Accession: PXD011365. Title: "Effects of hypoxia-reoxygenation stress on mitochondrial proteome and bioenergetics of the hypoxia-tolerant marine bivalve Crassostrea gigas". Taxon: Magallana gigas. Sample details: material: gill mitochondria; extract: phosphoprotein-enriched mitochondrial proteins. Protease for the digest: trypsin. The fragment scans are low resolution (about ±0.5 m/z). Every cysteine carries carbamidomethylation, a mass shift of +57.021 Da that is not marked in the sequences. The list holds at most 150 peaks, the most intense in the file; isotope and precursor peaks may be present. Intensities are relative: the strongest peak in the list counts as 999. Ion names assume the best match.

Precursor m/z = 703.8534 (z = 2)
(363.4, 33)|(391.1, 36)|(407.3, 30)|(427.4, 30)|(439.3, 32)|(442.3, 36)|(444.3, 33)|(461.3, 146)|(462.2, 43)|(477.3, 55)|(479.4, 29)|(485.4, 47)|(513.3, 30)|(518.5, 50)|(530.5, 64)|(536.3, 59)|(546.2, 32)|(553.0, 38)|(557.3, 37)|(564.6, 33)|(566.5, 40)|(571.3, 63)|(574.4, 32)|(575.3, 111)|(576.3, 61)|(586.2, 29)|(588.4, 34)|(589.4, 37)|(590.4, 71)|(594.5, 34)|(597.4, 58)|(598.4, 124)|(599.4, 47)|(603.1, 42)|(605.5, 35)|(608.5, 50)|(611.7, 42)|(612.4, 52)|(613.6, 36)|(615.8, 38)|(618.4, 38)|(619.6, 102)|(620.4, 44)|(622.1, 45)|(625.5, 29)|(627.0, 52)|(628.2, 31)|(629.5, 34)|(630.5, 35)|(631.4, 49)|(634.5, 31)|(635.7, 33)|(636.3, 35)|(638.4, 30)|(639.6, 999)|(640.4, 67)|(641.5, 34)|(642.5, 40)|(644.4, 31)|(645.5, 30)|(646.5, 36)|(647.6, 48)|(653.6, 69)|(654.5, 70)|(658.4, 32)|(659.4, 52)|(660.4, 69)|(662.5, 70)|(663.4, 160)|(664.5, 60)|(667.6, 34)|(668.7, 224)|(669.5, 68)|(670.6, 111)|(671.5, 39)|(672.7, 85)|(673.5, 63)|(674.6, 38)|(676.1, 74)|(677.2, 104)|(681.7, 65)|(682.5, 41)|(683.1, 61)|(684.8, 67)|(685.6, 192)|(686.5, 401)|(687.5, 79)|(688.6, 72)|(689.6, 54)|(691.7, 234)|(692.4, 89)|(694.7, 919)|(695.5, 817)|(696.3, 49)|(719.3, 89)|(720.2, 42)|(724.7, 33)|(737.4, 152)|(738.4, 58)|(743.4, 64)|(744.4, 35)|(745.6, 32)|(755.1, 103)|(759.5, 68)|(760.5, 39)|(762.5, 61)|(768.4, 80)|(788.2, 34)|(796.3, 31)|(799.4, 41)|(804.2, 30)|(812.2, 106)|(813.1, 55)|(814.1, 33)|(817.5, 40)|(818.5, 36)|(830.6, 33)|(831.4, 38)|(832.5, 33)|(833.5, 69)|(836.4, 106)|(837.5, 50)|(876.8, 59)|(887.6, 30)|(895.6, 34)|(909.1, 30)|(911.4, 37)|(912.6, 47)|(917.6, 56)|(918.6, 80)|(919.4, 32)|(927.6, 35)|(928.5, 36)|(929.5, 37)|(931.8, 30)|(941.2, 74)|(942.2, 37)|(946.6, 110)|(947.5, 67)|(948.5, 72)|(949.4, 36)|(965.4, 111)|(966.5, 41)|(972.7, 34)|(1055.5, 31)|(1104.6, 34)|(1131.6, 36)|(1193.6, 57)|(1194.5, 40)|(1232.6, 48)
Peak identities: y11 2+ (639.6), precursor-H2O 2+ (694.7), y6 (737.4), y4 (461.3), y8 (965.4), b6 (670.6), b8 (946.6), y7 (836.4), a8 (918.6), y5 (590.4), b5 (571.3), y6 isotope (738.4), y7 isotope (837.5), b11 (1232.6), y4 isotope (462.2), y8 isotope (966.5), b7 (817.5), b6 isotope (671.5), b10 (1131.6), b4 (442.3)
Proposed sequence: EGVREVFENATR
Posterior probability: 0.99
PTMs: none | Formula: C59H95N19O21 | Theoretical neutral mass: 1405.6950 Da | Bond coverage: 8 of 11 | Protein's organism: Magallana gigas | Precursor neutral mass: 1405.692 Da